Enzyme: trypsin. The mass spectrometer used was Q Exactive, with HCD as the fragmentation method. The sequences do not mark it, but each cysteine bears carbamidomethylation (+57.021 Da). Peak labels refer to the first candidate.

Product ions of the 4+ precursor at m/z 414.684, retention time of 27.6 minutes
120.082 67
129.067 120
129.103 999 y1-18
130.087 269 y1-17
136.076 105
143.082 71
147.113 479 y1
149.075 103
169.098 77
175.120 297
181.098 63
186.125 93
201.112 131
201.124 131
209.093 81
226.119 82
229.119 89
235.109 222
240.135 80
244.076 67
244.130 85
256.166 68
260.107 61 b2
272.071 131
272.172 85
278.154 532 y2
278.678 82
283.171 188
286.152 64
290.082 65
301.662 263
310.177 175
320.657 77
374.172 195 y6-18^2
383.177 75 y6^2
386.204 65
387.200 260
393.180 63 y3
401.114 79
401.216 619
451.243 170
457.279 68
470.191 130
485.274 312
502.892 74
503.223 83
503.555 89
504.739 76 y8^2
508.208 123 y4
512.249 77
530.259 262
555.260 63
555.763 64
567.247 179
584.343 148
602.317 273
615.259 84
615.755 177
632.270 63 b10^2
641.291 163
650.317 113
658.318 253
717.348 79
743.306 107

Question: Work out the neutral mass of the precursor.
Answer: That works out to 1654.707 Da: (m/z − 1.00728) × 4.

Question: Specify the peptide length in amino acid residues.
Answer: It has 13 residues.

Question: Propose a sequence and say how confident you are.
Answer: MQCEVKDEKDDMK, 0.99

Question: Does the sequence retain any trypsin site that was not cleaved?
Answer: 2 altogether: after K6 and K9.

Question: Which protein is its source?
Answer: Protein LLP homolog (LLPH, Q9BRT6), residues 62 to 74.